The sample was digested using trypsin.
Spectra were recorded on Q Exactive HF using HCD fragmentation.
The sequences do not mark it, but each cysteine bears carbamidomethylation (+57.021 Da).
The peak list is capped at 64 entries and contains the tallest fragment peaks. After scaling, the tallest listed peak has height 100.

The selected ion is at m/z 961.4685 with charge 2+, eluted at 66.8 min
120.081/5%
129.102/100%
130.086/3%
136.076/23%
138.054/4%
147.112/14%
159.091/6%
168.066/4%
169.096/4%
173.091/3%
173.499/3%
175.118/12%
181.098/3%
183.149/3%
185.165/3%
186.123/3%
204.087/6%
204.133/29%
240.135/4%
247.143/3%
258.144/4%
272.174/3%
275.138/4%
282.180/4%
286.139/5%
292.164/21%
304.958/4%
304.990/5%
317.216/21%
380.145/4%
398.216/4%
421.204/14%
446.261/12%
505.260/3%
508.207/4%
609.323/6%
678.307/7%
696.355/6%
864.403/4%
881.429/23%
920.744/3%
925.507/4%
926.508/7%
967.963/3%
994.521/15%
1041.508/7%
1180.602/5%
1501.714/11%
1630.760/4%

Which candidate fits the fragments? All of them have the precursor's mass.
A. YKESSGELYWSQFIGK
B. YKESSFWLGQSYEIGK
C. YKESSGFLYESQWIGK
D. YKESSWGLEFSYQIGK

B fits best. b and y ions with a match: 7 for A, 14 for B, 7 for C and 7 for D.

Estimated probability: 99%
Assignments:
ion	m/z
Imm-F	120.081
y1-H2O+	129.102
y1-NH3+	130.086
Imm-Y	136.076
y1+	147.112
Imm-W	159.091
y2-H2O+	186.123
y2+	204.133
internal KE-H2O	240.135
internal KE	258.144
b2-NH3+	275.138
b2+	292.164
y3+	317.216
internal SYE	380.145
b3+	421.204
y4+	446.261
y5+	609.323
y6+	696.355
y8-NH3+	864.403
y8+	881.429
y9+	994.521
b8+	1041.508
y10+	1180.602
y13+	1501.714
y14+	1630.760